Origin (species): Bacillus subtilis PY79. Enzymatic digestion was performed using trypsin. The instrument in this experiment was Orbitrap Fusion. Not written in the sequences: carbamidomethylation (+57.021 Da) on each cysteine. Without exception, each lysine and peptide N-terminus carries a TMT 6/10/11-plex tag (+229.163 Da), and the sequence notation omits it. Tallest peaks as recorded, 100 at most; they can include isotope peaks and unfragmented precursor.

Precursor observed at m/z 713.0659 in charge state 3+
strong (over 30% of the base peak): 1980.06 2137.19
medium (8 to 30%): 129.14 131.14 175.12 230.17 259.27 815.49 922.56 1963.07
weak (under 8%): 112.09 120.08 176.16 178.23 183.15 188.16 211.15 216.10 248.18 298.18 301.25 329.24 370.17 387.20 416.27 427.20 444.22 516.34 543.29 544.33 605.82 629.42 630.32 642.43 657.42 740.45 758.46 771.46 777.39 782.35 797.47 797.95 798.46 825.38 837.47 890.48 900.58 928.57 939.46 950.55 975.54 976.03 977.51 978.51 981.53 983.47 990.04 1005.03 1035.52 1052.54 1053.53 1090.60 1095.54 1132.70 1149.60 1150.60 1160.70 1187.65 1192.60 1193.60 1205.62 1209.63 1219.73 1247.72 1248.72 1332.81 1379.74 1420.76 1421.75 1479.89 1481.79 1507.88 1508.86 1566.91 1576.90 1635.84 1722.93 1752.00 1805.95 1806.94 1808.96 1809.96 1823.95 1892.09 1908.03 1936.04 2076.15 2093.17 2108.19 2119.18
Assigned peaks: none made
Best match: no reliable match